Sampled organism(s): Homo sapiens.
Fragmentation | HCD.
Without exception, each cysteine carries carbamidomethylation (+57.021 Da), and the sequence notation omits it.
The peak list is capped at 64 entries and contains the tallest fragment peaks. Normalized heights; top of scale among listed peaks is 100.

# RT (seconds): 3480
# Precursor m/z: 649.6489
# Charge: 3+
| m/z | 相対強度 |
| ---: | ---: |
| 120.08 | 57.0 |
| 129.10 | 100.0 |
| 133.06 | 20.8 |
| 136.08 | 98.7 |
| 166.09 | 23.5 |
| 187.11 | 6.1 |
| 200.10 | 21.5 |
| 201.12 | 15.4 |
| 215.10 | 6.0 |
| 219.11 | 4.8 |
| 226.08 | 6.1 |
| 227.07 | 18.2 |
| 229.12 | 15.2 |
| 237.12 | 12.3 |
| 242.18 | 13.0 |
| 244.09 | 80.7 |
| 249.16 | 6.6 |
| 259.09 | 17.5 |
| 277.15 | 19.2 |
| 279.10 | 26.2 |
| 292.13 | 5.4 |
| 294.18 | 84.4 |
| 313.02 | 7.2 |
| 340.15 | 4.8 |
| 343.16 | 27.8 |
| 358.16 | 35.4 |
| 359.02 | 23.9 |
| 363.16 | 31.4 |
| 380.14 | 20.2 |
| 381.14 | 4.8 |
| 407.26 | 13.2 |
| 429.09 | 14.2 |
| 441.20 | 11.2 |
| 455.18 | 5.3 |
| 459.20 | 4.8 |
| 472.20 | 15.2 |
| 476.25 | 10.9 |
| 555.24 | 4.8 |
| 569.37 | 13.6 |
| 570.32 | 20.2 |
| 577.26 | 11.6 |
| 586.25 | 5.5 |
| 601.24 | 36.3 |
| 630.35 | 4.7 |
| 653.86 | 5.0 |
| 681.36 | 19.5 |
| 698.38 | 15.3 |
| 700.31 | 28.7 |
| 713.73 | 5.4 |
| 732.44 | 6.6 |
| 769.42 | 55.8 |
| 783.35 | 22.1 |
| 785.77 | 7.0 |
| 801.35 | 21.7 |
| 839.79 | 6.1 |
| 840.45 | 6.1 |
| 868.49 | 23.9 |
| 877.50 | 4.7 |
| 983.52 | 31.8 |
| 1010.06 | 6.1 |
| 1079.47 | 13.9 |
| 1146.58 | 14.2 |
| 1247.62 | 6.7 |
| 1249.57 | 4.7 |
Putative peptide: DQVEEVTYDVAQYIKF (confidence 99%)
Mods: none
Calculated mass: 1945.9309 Da
Mass error: -3.1 ppm
Matched intensity: 76%
Bonds covered: 14 of 15
Protein: Ras association domain-containing protein 2 (RASSF2, P50749)
Precursor neutral mass: 1945.925 Da
Residues the ladder does not order: D1-Q2
Fragment annotation: 166.09 y(1), 294.18 y(2), 407.26 y(3), 570.32 y(4), 698.38 y(5), 769.42 y(6), 868.49 y(7), 983.52 y(8), 1146.58 y(9), 1247.62 y(10), 244.09 b(2), 343.16 b(3), 472.20 b(4), 601.24 b(5), 700.31 b(6), 801.35 b(7), 277.15 y(2)-NH3, 681.36 y(5)-NH3, 226.08 b(2)-H2O, 227.07 b(2)-NH3, 455.18 b(4)-NH3, 783.35 b(7)-H2O, 187.11 int(DV-CO), 200.10 int(AQ), 201.12 int(VT), 215.10 int(DV), 229.12 int(VE), 242.18 int(IK), 259.09 int(EE), 279.10 int(YD), 292.13 int(QY), 340.15 int(VEE-H2O), 358.16 int(VEE), 363.16 int(AQY), 380.14 int(TYD), 459.20 int(EEVT), 476.25 int(AQYI), 120.08 imm F, 136.08 imm Y